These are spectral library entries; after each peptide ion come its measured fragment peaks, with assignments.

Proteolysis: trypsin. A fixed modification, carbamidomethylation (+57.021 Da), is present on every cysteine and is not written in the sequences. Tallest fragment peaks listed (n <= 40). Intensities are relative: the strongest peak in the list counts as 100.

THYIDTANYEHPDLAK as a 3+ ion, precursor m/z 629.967
130.086 21 y1-NH3
136.076 62 imm. Y
147.113 22 y1
166.061 11
167.093 25
173.128 9
175.119 7
183.113 7
187.144 8
195.088 40
201.123 15 y2-NH3
211.119 12 a2
213.087 8 int PD
215.139 9
218.150 11 y2
221.103 9 b2-H2O
222.087 19
239.114 100 b2
243.135 7
249.160 33
296.197 11
301.128 6 int HY
326.172 7 int PDL
331.233 15 y3
384.166 6 b3-H2O
397.207 7 int PDLA
402.176 37 b3
543.313 51 y5
659.326 64
662.361 7 y6-H2O
680.371 16 y6
809.412 11 y7
815.416 25
916.420 12 b8
944.458 15
972.475 8 y8
1057.542 10
1086.516 11 y9
1157.551 8 y10
1373.637 13 y12
Conf.: confident

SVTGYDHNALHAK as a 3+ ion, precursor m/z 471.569
110.071 27 imm. H
114.091 8
129.102 13 y1-H2O
130.086 5 y1-NH3
131.081 2 int TG-CO
131.118 3
136.076 17 imm. Y
143.118 4
147.112 9 y1
159.077 4 int TG
159.113 100 a2
187.108 18 b2
200.139 3 y2-H2O
209.103 4 int HA
218.150 12 y2
242.150 3
322.186 2 int ALH
355.208 8 y3
395.719 5 y7^2
436.229 3 int HNAL
437.168 2 int TGYD
453.234 4 y8^2
468.292 3 y4
505.228 4
505.734 4
534.767 5 y9^2
539.326 3 y5
540.748 2
563.275 8 y10^2
604.797 3 y11-H2O^2
605.288 3 y11-NH3^2
613.798 20 y11^2
616.338 2
653.372 4 y6
703.373 15
759.302 4
790.428 4 y7
872.391 7
905.449 4 y8
1009.440 2
Conf.: confident

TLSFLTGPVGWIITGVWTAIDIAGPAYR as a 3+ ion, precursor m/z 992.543
215.139 7 b2
253.097 5
284.160 7 b3-H2O
341.158 6
431.229 12 b4-H2O
449.239 6 b4
506.272 32 y4
544.312 8 b5-H2O
562.324 8 b5
563.293 100 y5
587.279 5
598.295 5
610.334 5
627.351 7
634.330 43 y6
645.360 6 b6-H2O
663.373 7 b6
684.372 6
693.380 6
702.383 7 b7-H2O
711.384 7
723.417 5
747.414 31 y7
763.422 5
824.468 10
862.441 42 y8
916.511 5 b9
975.525 39 y9
1046.562 35 y10
1141.591 5
1147.609 34 y11
1159.617 8 b11
1254.691 7 b12-H2O
1272.695 13 b12
1333.689 35 y12
1385.782 5 b13
1489.778 11 y14
1590.823 8 y15
1642.931 6 b16
1703.922 6 y16
Conf.: confident

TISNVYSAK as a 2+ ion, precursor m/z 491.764
74.060 8 a1
84.045 1
84.081 2 imm. K-NH3
86.097 13 imm. L/I
92.425 2
101.071 12
102.172 1
129.102 5 y1-H2O
130.086 2 y1-NH3
142.122 6
143.118 5
147.113 2 y1
187.144 100 a2
202.082 9 int SN
215.139 10 b2
218.150 2 y2
283.139 1 int SNV-H2O
301.149 10 int SNV
305.181 9 y3
462.557 1
468.248 8 y4
469.244 2
567.313 2 y5
681.357 2 y6
768.387 22 y7
819.045 1
Conf.: confident

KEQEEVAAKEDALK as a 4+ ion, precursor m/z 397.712
110.071 12
115.086 11
120.080 15
129.094 8
129.102 100 y1-H2O
130.050 13
130.086 40 y1-NH3
136.076 13
143.118 29 int VA-CO
147.113 53 y1
171.112 7 int VA
175.119 13
218.149 10
240.134 10 b2-H2O
241.082 8
258.144 12 b2
267.118 46
281.475 11
331.235 8 y3
351.167 11
352.201 9 y6^2
359.692 24
386.203 12 b3
387.720 37 y7^2
395.557 9
399.603 8
423.241 69 y8^2
425.057 7
425.115 9
472.776 15 y9^2
473.969 8
514.263 9
515.244 34 b4
557.291 12 y5-H2O
575.304 35 y5
599.262 10
644.285 26 b5
703.400 10 y6
774.436 14 y7
1211.848 9
Conf.: confident